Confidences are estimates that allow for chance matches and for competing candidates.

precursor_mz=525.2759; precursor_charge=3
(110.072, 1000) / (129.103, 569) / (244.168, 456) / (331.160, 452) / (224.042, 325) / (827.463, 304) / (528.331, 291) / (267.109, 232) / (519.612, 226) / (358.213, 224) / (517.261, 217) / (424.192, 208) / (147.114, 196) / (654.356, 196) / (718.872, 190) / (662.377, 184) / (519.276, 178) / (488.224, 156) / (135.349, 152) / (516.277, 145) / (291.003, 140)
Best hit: HESGIHADGALKNPK
How sure: 0.99
Next best: none
Modifications: none | Calculated monoisotopic mass: 1572.8009 Da | Error: +3.2 ppm | Share of listed intensity explained: 71% | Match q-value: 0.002 | Precursor neutral mass: 1572.806 Da | Peptide ends: one end was not made by the enzyme | Stretches of unproven order: S3-H6, A7-D8, G9-A10, L11-K12
Peak labels:
(110.072, 1000) <Imm-H> / (129.103, 569) <y1-H2O> / (244.168, 456) <y2> / (331.160, 452) <b6++> / (224.042, 325) <unknown> / (827.463, 304) <unknown> / (528.331, 291) <unknown> / (267.109, 232) <b2> / (519.612, 226) <p-NH3+++> / (358.213, 224) <y3> / (517.261, 217) <unknown> / (424.192, 208) <b8++> / (147.114, 196) <y1> / (654.356, 196) <y13++> / (718.872, 190) <y14++> / (662.377, 184) <unknown> / (519.276, 178) <p-H2O+++> / (488.224, 156) <b10++> / (135.349, 152) <unknown> / (516.277, 145) <unknown> / (291.003, 140) <unknown>

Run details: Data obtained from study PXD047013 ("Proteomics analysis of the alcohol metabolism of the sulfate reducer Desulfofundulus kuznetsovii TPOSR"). Sample: Desulfofundulus sp. TPOSR. Conditions of this sample: strain: TPOSR (DSM 110707); genome: GCF_011393055.1; material: cells; treatment: lactate (20 mM) as electron donor; time: mid-exponential phase. Digested with trypsin. Precursors were fragmented using HCD; instrument: Orbitrap Exploris 480.